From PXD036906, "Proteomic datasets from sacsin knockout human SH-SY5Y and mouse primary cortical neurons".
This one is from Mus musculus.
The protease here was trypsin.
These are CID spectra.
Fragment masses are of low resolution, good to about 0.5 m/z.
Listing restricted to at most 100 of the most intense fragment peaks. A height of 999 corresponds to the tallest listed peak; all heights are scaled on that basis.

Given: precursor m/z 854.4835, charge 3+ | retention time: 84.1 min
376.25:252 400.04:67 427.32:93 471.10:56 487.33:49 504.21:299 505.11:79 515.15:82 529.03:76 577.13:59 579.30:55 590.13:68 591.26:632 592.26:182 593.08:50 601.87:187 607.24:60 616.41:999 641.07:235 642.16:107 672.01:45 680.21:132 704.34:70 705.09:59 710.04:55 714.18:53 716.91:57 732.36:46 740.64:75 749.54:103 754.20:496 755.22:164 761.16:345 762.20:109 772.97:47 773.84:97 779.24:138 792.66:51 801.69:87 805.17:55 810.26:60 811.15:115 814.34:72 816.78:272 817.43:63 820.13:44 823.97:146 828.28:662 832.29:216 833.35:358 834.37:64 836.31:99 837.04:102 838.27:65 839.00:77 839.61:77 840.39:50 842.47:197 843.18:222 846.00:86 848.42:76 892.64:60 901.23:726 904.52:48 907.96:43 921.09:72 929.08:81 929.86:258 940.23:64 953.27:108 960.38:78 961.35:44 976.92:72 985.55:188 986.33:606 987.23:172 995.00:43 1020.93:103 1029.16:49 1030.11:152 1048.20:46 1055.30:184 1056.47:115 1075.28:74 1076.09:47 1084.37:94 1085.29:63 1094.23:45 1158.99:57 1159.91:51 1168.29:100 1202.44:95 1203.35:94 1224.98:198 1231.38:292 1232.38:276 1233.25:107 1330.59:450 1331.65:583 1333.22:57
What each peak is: y1 at 376.25, b2 at 471.10, y2 at 504.21, y2 13C at 505.11, y3 at 591.26, y3 13C at 592.26, y10++ at 616.41, b4 at 641.07, b4 13C at 642.16, y11++ at 680.21, y4 at 704.34, b11++ at 714.18, b5 or y12++ at 754.20, y5 at 761.16, y5 13C at 762.20, b13++ at 801.69, y13++ at 811.15, y6-H2O at 814.34, y6 at 832.29, b6-NH3 at 836.31, b15++ at 901.23, b7 at 940.23, y7 at 960.38, y7 13C at 961.35, b17++ at 986.33, b8 at 1055.30, b8 13C at 1056.47, b19-H2O++ at 1084.37, b9 at 1202.44, y10 at 1231.38, y10 13C at 1232.38, b10 at 1330.59
Candidate peptides:
1. [+229.1629]-QLGIIVSDFQPSSQAGLSQK[+229.1629]: 99%
Mods: a TMT 6/10/11-plex tag on the N-terminus and a TMT 6/10/11-plex tag on K20
Formula: C108[13C]8H191N27[15N]2O35
Mass error: +0.8 ppm
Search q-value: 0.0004
Observed mass: 2560.429 Da
Stretches of unproven order: Q1-L2, G3-I4, I5-S7